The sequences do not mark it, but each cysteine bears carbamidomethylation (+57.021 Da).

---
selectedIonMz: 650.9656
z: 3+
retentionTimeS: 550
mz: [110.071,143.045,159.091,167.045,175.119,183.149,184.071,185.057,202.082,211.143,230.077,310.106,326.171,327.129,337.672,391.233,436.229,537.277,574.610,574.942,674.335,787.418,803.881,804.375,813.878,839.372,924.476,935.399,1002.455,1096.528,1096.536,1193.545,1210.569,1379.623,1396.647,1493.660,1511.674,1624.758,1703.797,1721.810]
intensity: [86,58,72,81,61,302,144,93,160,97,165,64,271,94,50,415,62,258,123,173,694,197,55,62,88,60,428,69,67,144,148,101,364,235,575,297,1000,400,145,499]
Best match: NDPLDWNGDHIHTNFR
P(correct): 0.99
Alternative assignments: nothing close
Modified residues: none
Chemical formula: C85H119N27O27
Theoretical neutral mass: 1949.8769 Da
Matched intensity: 86%
Backbone bonds with an ion: 12 of 15
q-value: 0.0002
Precursor neutral mass: 1949.875 Da
Fragment assignments: 175.119: y1, 436.229: y3, 537.277: y4, 674.335: y5, 337.672: y5^2, 787.418: y6, 924.476: y7, 1096.528: y9, 1210.569: y10, 1396.647: y11, 1511.674: y12, 1624.758: y13, 1721.810: y14, 574.610: y14^3, 230.077: b2, 327.129: b3, 1193.545: y10-NH3, 1379.623: y11-NH3, 1493.660: y12-H2O, 803.881: y13-H2O^2, 804.375: y13-NH3^2, 1703.797: y14-H2O, 310.106: b3-NH3, 202.082: a2, 183.149: internal-PL-CO, 211.143: internal-PL, 326.171: internal-DPL, 110.071: imm H, 159.091: imm W, 574.942: y14^3+i

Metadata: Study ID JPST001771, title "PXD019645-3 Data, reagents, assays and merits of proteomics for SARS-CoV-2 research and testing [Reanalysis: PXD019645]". The sample: material: cells. enzyme=trypsin. These spectra were measured on Orbitrap Fusion Lumos.